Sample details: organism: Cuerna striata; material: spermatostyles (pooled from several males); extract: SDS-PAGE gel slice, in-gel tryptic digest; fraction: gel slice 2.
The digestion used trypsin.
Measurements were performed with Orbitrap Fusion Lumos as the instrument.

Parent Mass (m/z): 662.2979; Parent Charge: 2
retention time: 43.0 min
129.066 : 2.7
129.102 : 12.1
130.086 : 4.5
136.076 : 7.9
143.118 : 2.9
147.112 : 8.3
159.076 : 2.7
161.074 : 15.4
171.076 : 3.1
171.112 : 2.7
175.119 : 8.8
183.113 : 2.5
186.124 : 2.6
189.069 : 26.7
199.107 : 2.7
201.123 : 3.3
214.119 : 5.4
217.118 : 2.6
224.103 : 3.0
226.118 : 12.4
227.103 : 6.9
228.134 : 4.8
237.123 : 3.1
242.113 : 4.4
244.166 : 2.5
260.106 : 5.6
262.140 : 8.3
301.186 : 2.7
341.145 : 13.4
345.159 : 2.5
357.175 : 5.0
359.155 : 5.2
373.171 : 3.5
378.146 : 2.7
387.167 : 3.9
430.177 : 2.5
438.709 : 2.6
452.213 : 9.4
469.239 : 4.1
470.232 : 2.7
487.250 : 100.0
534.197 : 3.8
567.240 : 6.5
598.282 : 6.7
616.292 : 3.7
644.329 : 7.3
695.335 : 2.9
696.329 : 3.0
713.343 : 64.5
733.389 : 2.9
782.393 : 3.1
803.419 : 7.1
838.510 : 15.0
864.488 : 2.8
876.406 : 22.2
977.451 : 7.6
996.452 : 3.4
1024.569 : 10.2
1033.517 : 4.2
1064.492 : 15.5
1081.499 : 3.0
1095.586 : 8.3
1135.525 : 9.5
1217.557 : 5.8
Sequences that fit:
* GMASTYPEPQDK	99%
Formula: C56H86N14O21S
Calculated mass: 1322.5813 Da
Error: -0.0 ppm
Bond coverage: 9 of 11
Protein match: Malic enzyme NAD-binding domain-containing protein (g.20459, A0A1B6FMQ3)
Observed mass: 1322.581 Da
Order taken from the database: G1-M2, P9-Q10
Fragment annotation:
129.10	y1-H2O
130.09	y1-NH3
136.08	immonium Y
147.11	y1
159.08	AS internal
161.07	a2
189.07	b2
199.11	PE-CO internal
226.12	PQ internal
227.10	PE internal
260.11	b3
262.14	y2
341.15	PQD internal
357.18	y6++
373.17	y3-NH3
430.18	b5-H2O
438.71	y7++
452.21	PEPQ internal
469.24	y4-H2O
487.25	y4
567.24	PEPQD internal
598.28	y5-H2O
616.29	y5
695.34	y6-H2O
696.33	y6-NH3
713.34	y6
876.41	y7
977.45	y8
1064.49	y9
1135.53	y10